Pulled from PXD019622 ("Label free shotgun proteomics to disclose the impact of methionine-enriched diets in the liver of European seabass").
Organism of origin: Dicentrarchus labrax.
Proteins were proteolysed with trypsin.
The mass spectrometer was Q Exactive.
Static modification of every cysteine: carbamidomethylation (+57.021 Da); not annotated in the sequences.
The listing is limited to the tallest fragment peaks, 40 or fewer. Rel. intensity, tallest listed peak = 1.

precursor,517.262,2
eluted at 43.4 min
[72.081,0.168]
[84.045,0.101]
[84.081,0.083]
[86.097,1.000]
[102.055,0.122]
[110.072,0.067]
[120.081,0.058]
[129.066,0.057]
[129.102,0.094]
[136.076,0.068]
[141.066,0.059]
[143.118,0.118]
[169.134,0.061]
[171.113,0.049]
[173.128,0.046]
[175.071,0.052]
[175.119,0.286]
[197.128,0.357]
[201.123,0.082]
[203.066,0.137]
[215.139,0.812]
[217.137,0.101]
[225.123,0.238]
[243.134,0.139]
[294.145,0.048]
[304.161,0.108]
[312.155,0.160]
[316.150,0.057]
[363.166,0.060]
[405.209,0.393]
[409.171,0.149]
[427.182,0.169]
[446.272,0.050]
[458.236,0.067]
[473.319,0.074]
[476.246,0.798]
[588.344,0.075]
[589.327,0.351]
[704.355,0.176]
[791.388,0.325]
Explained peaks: y(1) = 175.119, y(2) = 304.161, y(3) = 405.209, y(4) = 476.246, y(5) = 589.327, y(6) = 704.355, y(7) = 791.388, b(2) = 243.134, y(4)-H2O = 458.236, b(2)-H2O = 225.123, b(3)-H2O = 312.155, b(4)-H2O = 427.182, a(1) = 102.055, a(2) = 215.139, internal LS-CO = 173.128, internal SD-CO = 175.071, internal LS = 201.123, internal SD = 203.066, internal LSD = 316.150, imm(E-H2O) = 84.045, imm(L/I) = 86.097
Proposed sequence: ELSDLATER
Match confidence: very high
Modified residues: none; Share of listed intensity explained: 76%; Bonds covered: 7 of 8; Protein match: VWFA domain-containing protein (col6a1, A0A8P4GLQ6); Order not fixed by the main ion series: E1-L2